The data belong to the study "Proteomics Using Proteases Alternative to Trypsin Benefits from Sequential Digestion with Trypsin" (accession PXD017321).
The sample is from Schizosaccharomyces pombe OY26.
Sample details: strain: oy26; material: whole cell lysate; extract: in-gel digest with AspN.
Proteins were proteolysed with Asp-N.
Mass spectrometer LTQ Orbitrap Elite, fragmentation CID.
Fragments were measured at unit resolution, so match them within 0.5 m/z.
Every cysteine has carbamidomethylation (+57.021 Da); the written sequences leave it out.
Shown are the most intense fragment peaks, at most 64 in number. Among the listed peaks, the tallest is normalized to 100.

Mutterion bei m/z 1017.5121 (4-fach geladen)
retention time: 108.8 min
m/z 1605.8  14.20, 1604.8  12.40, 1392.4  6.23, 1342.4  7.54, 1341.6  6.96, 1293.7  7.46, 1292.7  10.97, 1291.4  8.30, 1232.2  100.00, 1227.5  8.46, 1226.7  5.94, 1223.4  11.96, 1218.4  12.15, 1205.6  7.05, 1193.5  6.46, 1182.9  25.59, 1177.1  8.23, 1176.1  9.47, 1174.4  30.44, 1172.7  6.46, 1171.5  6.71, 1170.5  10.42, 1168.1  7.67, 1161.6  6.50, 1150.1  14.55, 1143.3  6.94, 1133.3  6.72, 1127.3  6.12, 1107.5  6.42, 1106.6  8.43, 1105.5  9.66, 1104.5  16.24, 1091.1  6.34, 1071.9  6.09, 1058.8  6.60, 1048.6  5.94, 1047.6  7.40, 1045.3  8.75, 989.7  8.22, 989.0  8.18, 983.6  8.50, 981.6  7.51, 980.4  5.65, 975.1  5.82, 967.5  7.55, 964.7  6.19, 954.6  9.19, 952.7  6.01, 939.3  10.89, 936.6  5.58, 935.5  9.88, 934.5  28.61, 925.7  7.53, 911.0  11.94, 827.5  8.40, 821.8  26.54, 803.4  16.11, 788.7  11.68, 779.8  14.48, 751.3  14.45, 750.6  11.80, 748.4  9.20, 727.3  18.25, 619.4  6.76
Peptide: DSRGNPTVEVDLTTETGIHRAIVPSGASTGIWEALEMR via the M+1 peak, 40%; alternatively DSR[Deamidated]GNPTVEVDLTTETGIHRAIVPSGASTGIWEALEMR, 40%; alternatively DSRGN[Deamidated]PTVEVDLTTETGIHRAIVPSGASTGIWEALEMR, 5%
Neutral mass: 4066.019 Da (M+1 peak)
Fragment ions (best match): 619.4 = y5, 727.3 = b20 3+, 748.4 = y6, 788.7 = b22 3+, 821.8 = b23 3+, 827.5 = b8, 934.5 = y7, 935.5 = y7 13C, 939.3 = b9-NH3, 954.6 = b28 3+, 1047.6 = y8, 1048.6 = y8 13C, 1091.1 = y20 2+, 1104.5 = y9, 1105.5 = y9 13C, 1150.1 = b33 3+, 1170.5 = b11, 1171.5 = b11 13C, 1176.1 = y22 2+, 1205.6 = y10, 1226.7 = y23 2+, 1291.4 = y24 2+, 1292.7 = y11, 1293.7 = y11 13C, 1341.6 = y25 2+, 1392.4 = y26 2+, 1604.8 = y15, 1605.8 = y15 13C